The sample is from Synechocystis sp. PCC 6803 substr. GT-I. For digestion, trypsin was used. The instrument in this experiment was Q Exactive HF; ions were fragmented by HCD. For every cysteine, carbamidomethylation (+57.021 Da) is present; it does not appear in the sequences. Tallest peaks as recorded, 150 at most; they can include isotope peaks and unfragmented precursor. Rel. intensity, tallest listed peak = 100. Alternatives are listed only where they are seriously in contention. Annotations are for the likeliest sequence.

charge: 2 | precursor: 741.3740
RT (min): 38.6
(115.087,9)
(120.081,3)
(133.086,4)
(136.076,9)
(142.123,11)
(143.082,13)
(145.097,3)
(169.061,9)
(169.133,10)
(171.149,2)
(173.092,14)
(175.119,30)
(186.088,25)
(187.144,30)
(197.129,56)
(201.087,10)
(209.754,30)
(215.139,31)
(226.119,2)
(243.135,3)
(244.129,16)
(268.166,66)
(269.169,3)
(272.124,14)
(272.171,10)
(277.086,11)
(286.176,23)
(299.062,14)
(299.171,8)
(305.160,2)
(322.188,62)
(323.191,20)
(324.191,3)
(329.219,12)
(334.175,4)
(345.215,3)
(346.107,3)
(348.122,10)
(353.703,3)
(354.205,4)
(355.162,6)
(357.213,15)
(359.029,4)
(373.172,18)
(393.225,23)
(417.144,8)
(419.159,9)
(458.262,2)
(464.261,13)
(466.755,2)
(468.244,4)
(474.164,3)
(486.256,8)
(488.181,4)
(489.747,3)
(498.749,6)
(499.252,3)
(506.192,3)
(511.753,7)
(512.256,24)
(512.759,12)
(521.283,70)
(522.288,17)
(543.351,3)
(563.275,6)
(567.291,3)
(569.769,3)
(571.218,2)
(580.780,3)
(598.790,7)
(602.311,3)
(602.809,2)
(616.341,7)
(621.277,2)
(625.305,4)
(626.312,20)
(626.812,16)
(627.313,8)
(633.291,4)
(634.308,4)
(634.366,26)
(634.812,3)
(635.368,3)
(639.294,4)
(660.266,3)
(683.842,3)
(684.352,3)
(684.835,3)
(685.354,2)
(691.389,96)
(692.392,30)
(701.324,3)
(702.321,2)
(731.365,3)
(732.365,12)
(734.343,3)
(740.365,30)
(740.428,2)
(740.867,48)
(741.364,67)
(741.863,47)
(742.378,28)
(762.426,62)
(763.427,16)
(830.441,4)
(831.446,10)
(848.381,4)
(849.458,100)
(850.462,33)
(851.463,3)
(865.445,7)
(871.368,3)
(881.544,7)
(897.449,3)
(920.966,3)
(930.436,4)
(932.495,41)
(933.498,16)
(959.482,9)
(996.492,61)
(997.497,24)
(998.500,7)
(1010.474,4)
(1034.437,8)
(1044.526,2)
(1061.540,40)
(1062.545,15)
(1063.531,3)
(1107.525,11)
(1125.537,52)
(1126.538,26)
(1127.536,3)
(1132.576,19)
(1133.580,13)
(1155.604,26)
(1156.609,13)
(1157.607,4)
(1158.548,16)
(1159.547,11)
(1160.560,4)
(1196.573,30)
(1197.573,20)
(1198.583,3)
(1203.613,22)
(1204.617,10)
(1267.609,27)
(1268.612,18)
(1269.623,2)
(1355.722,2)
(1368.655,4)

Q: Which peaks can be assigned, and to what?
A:
175.119 y1+ +R
322.188 y2+ +F
393.225 y3+ +A
464.261 y4+ +A
521.283 y5+ +G
634.366 y6+ +L
691.389 y7+ +G
762.426 y8+ +A
849.458 y9+ +S
996.492 y10+ +M(ox)
498.749 y10++
1125.537 y11+ +E
563.275 y11++
1196.573 y12+ +A
598.790 y12++
1267.609 y13+ +A
634.308 y13++
1368.655 y14+ +T
684.835 y14++
215.139 b2+ +IT
286.176 b3+ +A
357.213 b4+ +A
486.256 b5+ +E
633.291 b6+ +M(ox)
848.381 b9+ +SAG
305.160 y2-NH3+
831.446 y9-H2O+
932.495 y10-CH4SO+
489.747 y10-H2O++
1061.540 y11-CH4SO+
1107.525 y11-H2O+
1132.576 y12-CH4SO+
1203.613 y13-CH4SO+
602.311 y13-CH4SO++
625.305 y13-H2O++
197.129 b2-H2O+
268.166 b3-H2O+
468.244 b5-H2O+
187.144 a2+
329.219 a4+
458.262 a5+
732.365 precursor-H2O++
115.087 internal AA-CO
143.082 internal AA
145.097 internal TA-CO
173.092 internal TA
201.087 internal AE
226.119 internal TAA-H2O
244.129 internal TAA
272.124 internal AAE
277.086 internal EM(ox)
299.171 internal AGLG
348.122 internal AEM(ox)
373.172 internal TAAE
419.159 internal AAEM(ox)
120.081 Imm-F
269.169 b3-H2O+ 13C
323.191 y2+ 13C
324.191 y2+ 13C2
499.252 y10++ 13C
522.288 y5+ 13C
602.809 y13-CH4SO++ 13C
634.812 y13++ 13C
635.368 y6+ 13C
692.392 y7+ 13C
763.427 y8+ 13C
850.462 y9+ 13C
851.463 y9+ 13C2
933.498 y10-CH4SO+ 13C
997.497 y10+ 13C
998.500 y10+ 13C2
1062.545 y11-CH4SO+ 13C
1126.538 y11+ 13C
1127.536 y11+ 13C2
1133.580 y12-CH4SO+ 13C
1197.573 y12+ 13C
1198.583 y12+ 13C2
1204.617 y13-CH4SO+ 13C
1268.612 y13+ 13C
1269.623 y13+ 13C2

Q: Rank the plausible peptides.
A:
* ITAAEM(ox)SAGLGAAFR 99%